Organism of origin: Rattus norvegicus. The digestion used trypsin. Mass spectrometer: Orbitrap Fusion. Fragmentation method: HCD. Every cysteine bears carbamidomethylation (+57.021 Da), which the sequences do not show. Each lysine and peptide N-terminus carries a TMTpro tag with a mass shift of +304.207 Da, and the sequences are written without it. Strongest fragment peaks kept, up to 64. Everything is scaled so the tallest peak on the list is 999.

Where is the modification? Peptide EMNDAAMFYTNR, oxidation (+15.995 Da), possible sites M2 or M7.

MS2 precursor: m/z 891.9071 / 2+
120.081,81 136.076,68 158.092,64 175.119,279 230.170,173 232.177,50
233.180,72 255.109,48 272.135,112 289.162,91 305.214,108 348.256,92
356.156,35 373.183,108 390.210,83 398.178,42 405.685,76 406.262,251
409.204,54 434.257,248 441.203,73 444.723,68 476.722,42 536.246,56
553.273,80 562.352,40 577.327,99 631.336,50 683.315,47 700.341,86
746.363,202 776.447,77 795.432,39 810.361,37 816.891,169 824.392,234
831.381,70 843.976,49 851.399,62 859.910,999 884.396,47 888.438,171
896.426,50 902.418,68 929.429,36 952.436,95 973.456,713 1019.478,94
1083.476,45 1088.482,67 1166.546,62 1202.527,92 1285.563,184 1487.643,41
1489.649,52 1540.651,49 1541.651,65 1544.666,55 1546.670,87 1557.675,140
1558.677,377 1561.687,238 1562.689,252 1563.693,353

The site is M2, that is, EM(ox)NDAAMFYTNR. Checked against b6 at 952.436, y8 at 973.456 and y10 at 1202.527: M2 fits, no fit for M7.

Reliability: almost certain, 99%
Annotation: 859.910 [p-CH4SO++], 973.456 [y8], 175.119 [y1], 406.262 [a1], 434.257 [b1], 746.363 [b4-CH4SO], 1285.563 [y11-CH4SO], 888.438 [b6-CH4SO], 272.135 [y2-NH3], 373.183 [y3-NH3], 305.214 [tag ion], 952.436 [b6], 1019.478 [b7-CH4SO], 1202.527 [y10], 289.162 [y2], 700.341 [y5], 390.210 [y3], 120.081 [Imm-F], 553.273 [y4], 831.381 [y6], 136.076 [Imm-Y], 902.418 [y7], 1088.482 [y9], 158.092 [y1-NH3], 1166.546 [b8-CH4SO], 536.246 [y4-NH3], 631.336 [b3-CH4SO], 683.315 [y5-NH3], 1083.476 [b7], 810.361 [b4]